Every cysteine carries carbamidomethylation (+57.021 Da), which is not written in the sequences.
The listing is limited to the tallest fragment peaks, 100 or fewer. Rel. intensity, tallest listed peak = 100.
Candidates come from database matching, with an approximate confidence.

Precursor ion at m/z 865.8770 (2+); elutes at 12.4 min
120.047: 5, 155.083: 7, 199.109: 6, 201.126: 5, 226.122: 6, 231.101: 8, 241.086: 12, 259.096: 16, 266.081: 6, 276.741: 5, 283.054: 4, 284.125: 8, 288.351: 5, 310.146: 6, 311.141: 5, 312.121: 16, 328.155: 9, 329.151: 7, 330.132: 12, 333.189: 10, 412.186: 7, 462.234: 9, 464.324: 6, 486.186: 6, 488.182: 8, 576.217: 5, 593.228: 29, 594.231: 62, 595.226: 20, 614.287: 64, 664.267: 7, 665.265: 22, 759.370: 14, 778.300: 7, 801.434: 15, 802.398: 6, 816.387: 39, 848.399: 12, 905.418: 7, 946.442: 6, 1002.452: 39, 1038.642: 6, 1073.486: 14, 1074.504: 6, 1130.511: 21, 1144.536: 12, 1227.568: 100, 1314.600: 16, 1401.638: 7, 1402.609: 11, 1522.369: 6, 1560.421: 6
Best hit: EEASSPGAGEGPAEEGTR
Assignment confidence: high, 99%
Competing matches: nothing close
Modifications: none
Mass error: +0.2 ppm
Matched intensity: 58%
From protein: Protein FAM83H (FAM83H, Q6ZRV2)
Position in protein: 1143-1160
Order taken from the database: G9-E10, P12-E14, G16-R18
Fragment assignments: 333.19 y3 | 462.23 y4 | 759.37 y7 | 816.39 y8 | 1002.45 y10 | 1073.49 y11 | 1130.51 y12 | 1227.57 y13 | 614.29 y13 2+ | 1314.60 y14 | 1401.64 y15 | 259.10 b2 | 330.13 b3 | 241.09 b2-H2O | 312.12 b3-H2O | 486.19 b5-H2O | 231.10 a2 | 155.08 int. PG | 226.12 int. PGA | 284.13 int. EGP | 412.19 int. PGAGE

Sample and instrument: The specimen is from Homo sapiens. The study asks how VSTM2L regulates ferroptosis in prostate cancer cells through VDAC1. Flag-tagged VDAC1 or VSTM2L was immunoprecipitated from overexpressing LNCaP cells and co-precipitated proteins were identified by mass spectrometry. Conditions of this sample: strain: LNCaP; material: cells; health: prostate cancer; genotype: overexpression of 3xFlag-VSTM2L; treatment: anti-Flag pull-down of VSTM2L; extract: anti-Flag immunoprecipitate, gel bands. The protease here was trypsin. The spectra come from Q Exactive HF, and fragmentation was by HCD.